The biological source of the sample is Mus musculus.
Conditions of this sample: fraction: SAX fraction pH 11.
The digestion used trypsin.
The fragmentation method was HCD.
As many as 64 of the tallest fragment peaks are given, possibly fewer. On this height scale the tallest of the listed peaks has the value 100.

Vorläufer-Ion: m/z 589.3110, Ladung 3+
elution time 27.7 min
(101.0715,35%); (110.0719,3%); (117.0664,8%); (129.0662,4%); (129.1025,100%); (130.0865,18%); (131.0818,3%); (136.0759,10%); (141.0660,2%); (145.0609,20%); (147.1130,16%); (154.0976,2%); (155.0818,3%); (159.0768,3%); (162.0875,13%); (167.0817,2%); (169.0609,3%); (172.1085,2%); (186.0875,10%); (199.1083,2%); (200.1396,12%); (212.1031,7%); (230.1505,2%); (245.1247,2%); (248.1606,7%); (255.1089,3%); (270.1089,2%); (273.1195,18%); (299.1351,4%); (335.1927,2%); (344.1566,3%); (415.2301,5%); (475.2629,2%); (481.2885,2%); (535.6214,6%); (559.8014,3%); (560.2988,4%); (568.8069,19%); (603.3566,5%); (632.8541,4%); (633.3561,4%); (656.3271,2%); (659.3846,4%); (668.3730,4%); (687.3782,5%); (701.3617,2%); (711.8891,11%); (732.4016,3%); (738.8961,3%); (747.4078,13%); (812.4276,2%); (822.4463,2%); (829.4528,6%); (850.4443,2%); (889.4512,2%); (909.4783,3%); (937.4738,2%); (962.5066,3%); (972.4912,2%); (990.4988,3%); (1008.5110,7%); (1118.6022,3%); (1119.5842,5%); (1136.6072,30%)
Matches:
1. SGQASAKPNLRFSSSTK (confidence 99%)
Mass error: -0.4 ppm
Bonds covered: 11 of 16
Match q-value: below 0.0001
From protein: Peroxisomal bifunctional enzyme (Ehhadh, Q9DBM2)
Species: Mus musculus
Stretches of unproven order: S1-G2, P8-L10, F12-S14
Peak annotations: immonium Q at 101.0715, a2 at 117.0664, y1-H2O at 129.1025, y1-NH3 at 130.0865, internal-AS-CO at 131.0818, internal-AS-H2O at 141.0660, b2 at 145.0609, y1 at 147.1130, internal-AS at 159.0768, internal-GQ at 186.0875, internal-AK at 200.1396, internal-PN at 212.1031, y2-H2O at 230.1505, a3 at 245.1247, y2 at 248.1606, b3-H2O at 255.1089, b3 at 273.1195, y3 at 335.1927, b4 at 344.1566, internal-PNLR at 481.2885, y10-H2O 2+ at 559.8014, y10-NH3 2+ at 560.2988, y10 2+ at 568.8069, y11 2+ at 632.8541, y11 2+ isotope at 633.3561, y6 at 656.3271, y12 2+ at 668.3730, y13 2+ at 711.8891, y14-NH3 2+ at 738.8961, y14 2+ at 747.4078, y7 at 812.4276, b10-NH3 at 937.4738, y10-H2O at 1118.6022, y10-NH3 at 1119.5842, y10 at 1136.6072